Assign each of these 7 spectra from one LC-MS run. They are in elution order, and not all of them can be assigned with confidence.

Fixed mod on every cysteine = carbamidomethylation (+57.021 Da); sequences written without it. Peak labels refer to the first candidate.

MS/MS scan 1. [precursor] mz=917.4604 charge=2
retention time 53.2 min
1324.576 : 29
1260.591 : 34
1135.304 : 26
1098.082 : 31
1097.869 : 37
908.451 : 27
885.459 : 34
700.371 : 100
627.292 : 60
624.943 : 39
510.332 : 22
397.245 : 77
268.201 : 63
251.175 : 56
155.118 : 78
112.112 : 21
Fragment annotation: 700.371 y_6; 1324.576 y_11; 268.201 b_2 +[Delta:H(2)C(2)]-LK; 397.245 b_3 +E; 510.332 b_4 +I; 1260.591 y_11-64; 251.175 b_2-17; 112.112 a_1; 885.459 p-64^2+; 908.451 p-18^2+
Top hit: [Delta:H(2)C(2)]-LKEIYENM[Oxidation]APGENKR
Conf.: 35%

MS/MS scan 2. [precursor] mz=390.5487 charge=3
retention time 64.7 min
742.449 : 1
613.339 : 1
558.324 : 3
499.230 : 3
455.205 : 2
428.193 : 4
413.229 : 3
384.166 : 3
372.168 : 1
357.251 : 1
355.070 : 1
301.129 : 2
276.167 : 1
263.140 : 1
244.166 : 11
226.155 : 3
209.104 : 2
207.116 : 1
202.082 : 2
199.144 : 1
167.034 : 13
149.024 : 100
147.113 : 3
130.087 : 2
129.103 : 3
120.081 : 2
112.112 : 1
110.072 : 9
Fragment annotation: 147.113 y_1 +K; 244.166 y_2 +P; 357.251 y_3 +L; 558.324 y_5 +SN; 742.449 y_7 +AL; 428.193 b_3 +[Delta:H(2)C(2)]-TYH; 499.230 b_4 +A; 129.103 y_1-18; 130.087 y_1-17; 226.155 y_2-18; 263.140 a_2; 372.168 int(YHA); 110.072 immonium H
Top hit: [Delta:H(2)C(2)]-TYHALSNLPK
Conf.: 85%

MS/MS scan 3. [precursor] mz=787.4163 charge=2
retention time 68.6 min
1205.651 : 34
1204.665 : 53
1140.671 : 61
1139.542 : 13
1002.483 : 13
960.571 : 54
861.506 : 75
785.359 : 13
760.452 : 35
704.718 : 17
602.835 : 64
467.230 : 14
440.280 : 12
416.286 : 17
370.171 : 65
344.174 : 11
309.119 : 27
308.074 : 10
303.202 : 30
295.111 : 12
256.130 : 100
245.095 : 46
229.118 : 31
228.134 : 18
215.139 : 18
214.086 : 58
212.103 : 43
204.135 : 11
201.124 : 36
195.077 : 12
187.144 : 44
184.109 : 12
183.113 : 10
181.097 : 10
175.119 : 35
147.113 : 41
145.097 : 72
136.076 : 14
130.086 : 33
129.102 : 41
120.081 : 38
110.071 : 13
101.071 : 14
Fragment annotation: 147.113 y_1 +K; 303.202 y_3 +GV; 416.286 y_4 +L; 760.452 y_8; 861.506 y_9 +T; 960.571 y_10 +V; 1204.665 y_12 +PM[Oxidation]; 602.835 y_12^2+; 256.130 b_2 +[Delta:H(2)C(2)]-TQ; 370.171 b_3 +N; 467.230 b_4 +P; 129.102 y_1-18; 130.086 y_1-17; 228.134 a_2; 183.113 int(VT-18); 184.109 int(NP-28); 201.124 int(VT); 212.103 int(NP); 245.095 int(PM[Oxidation]); 101.071 immonium Q
Top hit: [Delta:H(2)C(2)]-TQNPM[Oxidation]VTGTSVLGVK
Conf.: 85%

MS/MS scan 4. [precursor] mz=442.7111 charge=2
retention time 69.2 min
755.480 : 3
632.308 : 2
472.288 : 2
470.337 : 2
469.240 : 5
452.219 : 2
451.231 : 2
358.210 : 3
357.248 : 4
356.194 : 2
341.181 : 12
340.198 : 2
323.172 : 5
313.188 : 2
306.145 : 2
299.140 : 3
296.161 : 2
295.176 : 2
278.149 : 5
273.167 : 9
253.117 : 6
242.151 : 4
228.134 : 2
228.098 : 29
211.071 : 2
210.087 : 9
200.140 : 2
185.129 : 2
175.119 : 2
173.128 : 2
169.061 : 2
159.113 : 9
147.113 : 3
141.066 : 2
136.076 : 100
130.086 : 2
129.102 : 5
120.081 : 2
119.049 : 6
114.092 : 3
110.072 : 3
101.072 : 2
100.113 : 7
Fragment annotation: 253.117 y_2 +YA; 228.098 b_2 +[Acetyl]-AN; 341.181 b_3 +L; 469.240 b_4 +Q; 632.308 b_5 +Y; 210.087 b_2-18; 211.071 b_2-17; 323.172 b_3-18; 451.231 b_4-18; 313.188 a_3; 200.140 int(NL-28); 228.134 int(NL); 242.151 int(LQ); 356.194 int(NLQ); 101.072 immonium Q; 136.076 immonium Y
Top hit: [Acetyl]-ANLQYYA
Conf.: 80%

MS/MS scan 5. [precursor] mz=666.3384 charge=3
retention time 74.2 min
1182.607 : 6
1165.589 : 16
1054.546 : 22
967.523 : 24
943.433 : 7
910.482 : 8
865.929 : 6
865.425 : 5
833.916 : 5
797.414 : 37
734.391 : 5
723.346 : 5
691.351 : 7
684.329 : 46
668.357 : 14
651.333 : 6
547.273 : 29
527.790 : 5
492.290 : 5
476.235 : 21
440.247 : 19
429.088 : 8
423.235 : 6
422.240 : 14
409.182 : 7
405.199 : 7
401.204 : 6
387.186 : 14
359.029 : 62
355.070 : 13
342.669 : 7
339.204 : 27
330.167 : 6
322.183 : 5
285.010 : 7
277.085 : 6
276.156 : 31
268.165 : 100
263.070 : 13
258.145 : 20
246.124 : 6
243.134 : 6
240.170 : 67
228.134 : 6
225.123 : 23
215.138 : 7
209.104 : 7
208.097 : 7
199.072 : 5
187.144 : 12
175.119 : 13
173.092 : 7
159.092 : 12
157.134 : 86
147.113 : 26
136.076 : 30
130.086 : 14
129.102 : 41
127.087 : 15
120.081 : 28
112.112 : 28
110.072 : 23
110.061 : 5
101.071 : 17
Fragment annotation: 147.113 y_1 +K; 276.156 y_2 +E; 405.199 y_3 +E; 476.235 y_4 +A; 547.273 y_5 +A; 684.329 y_6 +H; 342.669 y_6^2+; 797.414 y_7 +I; 967.523 y_9 +GI; 1054.546 y_10 +S; 1182.607 y_11 +Q; 865.425 y_16^2+; 268.165 b_2 +[Delta:H(2)C(2)]-LQ; 339.204 b_3 +A; 440.247 b_4 +T; 668.357 b_6 +LD; 129.102 y_1-18; 130.086 y_1-17; 258.145 y_2-18; 387.186 y_3-18; 1165.589 y_11-17; 422.240 b_4-18; 651.333 b_6-17; 112.112 a_1; 240.170 a_2; 173.092 int(AT); 187.144 int(TL-28); 209.104 int(HA); 215.138 int(TL); 263.070 int(DM[Oxidation]); 330.167 int(TLD); 401.204 int(ATLD); 409.182 int(HAAE); 101.071 immonium Q; 110.072 immonium H; 865.929 y_16^2+ isotope
Top hit: [Delta:H(2)C(2)]-LQATLDM[Oxidation]QSGIIHAAEEK
Conf.: 90%

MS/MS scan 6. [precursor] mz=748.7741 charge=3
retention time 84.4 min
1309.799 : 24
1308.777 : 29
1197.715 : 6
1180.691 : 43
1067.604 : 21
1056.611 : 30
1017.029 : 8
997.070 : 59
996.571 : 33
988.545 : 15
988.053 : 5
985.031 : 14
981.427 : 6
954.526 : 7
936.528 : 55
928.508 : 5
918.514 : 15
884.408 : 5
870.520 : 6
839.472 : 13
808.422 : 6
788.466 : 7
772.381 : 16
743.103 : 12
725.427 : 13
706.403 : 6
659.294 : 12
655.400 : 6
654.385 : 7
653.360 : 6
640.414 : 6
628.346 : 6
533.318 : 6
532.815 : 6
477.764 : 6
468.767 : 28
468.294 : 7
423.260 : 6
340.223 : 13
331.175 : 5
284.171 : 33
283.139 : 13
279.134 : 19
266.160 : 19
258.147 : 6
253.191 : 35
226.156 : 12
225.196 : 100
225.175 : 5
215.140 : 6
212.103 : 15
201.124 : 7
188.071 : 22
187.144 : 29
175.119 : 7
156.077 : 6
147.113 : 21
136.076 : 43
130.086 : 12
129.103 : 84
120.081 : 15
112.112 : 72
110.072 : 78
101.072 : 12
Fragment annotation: 147.113 y_1 +K; 284.171 y_2 +H; 468.294 y_4 +AL; 654.385 y_6 +SV; 725.427 y_7 +A; 839.472 y_8 +N; 936.528 y_9 +P; 468.767 y_9^2+; 532.815 y_10^2+ +K; 788.466 y_14^2+; 996.571 y_18^2+; 253.191 b_2 +[Delta:H(2)C(2)]-IL; 340.223 b_3 +S; 954.526 b_8; 477.764 b_8^2+; 1067.604 b_9 +L; 1180.691 b_10 +L; 1308.777 b_11 +K; 129.103 y_1-18; 130.086 y_1-17; 266.160 y_2-18; 918.514 y_9-18; 988.053 y_18-17^2+; 423.260 b_4-18; 112.112 a_1; 225.196 a_2; 743.103 p-17^3+; 187.144 int(TI-28); 201.124 int(LS); 212.103 int(PN); 215.140 int(TI); 226.156 int(KP); 283.139 int(PNA); 110.072 immonium H; 533.318 y_10^2+ isotope; 997.070 y_18^2+ isotope
Top hit: [Delta:H(2)C(2)]-ILSTIDRELLKPNASVALHK
Conf.: 85%

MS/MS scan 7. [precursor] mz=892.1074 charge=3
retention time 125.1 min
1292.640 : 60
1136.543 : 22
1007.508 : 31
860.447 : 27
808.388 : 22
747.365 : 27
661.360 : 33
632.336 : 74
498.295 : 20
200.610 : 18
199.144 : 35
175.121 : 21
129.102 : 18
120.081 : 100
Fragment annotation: 175.121 y_1 +R; 632.336 y_5; 747.365 y_6 +D; 860.447 y_7 +I; 1007.508 y_8 +F; 1136.543 y_9 +E; 1292.640 y_11 +GV; 498.295 b_5; 661.360 b_6 +Y; 808.388 b_7 +M[Oxidation]; 199.144 a_2; 120.081 immonium F
Top hit: [Delta:H(2)C(2)]-SLTLGYM[Oxidation]AEAFGVGVEFIDQELSR
Conf.: 35%

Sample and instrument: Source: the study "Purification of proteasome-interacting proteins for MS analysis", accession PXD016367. Species: Homo sapiens. Conditions of this sample: strain: HCT116; material: cells; genotype: PSMD6-EGFP-3xFLAG knock-in (homozygous); treatment: formaldehyde cross-linking 0.2%; extract: anti-FLAG pull-down, FLAG peptide elution. Protease used: trypsin. The mass spectrometer used was Q Exactive, with HCD as the fragmentation method.